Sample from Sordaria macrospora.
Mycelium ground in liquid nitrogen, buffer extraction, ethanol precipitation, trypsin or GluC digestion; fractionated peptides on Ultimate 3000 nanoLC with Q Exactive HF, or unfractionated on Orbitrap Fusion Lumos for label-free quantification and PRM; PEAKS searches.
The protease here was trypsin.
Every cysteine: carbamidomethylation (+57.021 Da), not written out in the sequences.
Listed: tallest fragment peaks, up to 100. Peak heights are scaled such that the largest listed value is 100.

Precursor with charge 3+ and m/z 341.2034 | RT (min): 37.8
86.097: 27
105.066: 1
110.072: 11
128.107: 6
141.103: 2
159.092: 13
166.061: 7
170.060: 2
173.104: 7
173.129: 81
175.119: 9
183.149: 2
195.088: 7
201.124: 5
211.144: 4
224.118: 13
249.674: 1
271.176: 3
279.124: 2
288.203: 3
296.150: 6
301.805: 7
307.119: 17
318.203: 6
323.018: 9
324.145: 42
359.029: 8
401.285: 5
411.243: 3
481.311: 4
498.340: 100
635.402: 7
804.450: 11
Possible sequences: {"SIWHPLIR": "very strong"}
Modified residues: none
Elemental formula: C49H76N14O10
Precursor mass error: +1.5 ppm
Bonds covered: 6 of 7
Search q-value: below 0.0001
Source protein: Serum paraoxonase/arylesterase family protein (SMACR_03931, A0A8S8ZZU8)
Neutral mass: 1020.588 Da
Order taken from the database: S1-I2
Assignments:
mz,ion
86.097,imm L/I
110.072,imm H
159.092,imm W
173.129,a2
175.119,y1
183.149,int(PL-CO)
201.124,b2
211.144,int(PL)
249.674,y4++
271.176,y2-NH3
288.203,y2
296.150,int(WH-CO)
318.203,y5++
324.145,int(WH)
401.285,y3
411.243,y6++
481.311,y4-NH3
498.340,y4
635.402,y5
804.450,y6-NH3